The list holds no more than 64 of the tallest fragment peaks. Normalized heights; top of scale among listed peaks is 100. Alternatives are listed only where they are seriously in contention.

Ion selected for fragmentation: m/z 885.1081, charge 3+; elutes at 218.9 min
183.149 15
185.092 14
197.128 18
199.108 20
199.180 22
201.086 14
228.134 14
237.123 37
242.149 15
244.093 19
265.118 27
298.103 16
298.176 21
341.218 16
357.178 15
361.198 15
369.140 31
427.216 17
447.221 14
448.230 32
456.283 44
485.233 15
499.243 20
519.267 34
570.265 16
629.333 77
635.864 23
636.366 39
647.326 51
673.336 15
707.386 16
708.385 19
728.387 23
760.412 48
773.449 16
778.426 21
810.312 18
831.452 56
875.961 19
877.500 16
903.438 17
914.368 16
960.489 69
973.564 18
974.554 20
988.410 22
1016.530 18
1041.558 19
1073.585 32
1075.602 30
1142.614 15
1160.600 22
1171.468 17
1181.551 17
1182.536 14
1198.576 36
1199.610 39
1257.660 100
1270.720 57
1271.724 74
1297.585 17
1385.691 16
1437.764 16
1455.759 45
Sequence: TYFNYGGQGPLPTPSLEAIQASWR
Confidence: firm, 99%
PTMs: none
Formula: C122H177N31O36
Theoretical neutral mass: 2652.2973 Da
Explained intensity: 45%
Bonds covered: 12 of 23
Neutral mass: 2652.302 Da
Order taken from the database: T1-Y2, F3-G9, P10-L11, P12-T13, S15-L16, W23-R24
Annotation:
185.092  internal PS
199.108  internal PT
201.086  internal EA
237.123  a2
242.149  internal IQ
265.118  b2
298.176  internal PSL
361.198  y2
427.216  internal PSLE
448.230  y3
519.267  y4
629.333  y11++
647.326  y5
728.387  y13++
760.412  y6
831.452  y7
914.368  b8-NH3
960.489  y8
988.410  b9
1160.600  y10
1257.660  y11
1455.759  y13

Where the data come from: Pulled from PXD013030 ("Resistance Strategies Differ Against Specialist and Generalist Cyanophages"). Recorded for this sample: organism: Synechococcus; treatment: cyanophage infection. Cleaved with trypsin. The spectra come from Q Exactive, and fragmentation was by HCD.